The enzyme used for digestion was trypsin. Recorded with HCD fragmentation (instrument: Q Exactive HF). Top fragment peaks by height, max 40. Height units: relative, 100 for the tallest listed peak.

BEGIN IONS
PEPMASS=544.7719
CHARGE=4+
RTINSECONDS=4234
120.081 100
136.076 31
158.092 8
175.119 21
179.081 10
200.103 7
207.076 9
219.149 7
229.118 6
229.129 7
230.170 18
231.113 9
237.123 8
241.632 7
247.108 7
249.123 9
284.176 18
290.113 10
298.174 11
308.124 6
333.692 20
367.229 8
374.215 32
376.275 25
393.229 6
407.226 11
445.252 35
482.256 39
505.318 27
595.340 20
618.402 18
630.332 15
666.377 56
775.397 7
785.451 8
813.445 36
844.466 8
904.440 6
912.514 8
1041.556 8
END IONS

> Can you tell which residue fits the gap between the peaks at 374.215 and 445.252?
The peaks are 71.037 apart, matching alanine (A) with residue mass 71.037.

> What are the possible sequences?
1) [+229.1629]-HDIAFVEFENDGQAGAAR 0.99

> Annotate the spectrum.
120.081 Imm-F
158.092 y(1)-17
175.119 y(1)
200.103 internal-QA
229.118 internal-DI
229.129 y(2)-17
230.170 cleaved tag
241.632 b(2)^2
298.174 b(3)^2
333.692 b(4)^2
367.229 b(1)
374.215 y(4)
407.226 b(5)^2
445.252 y(5)
482.256 b(2)
595.340 b(3)
630.332 y(7)
666.377 b(4)
785.451 a(5)
813.445 b(5)
912.514 b(6)
1041.556 b(7)

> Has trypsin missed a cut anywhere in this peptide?
Count: 0.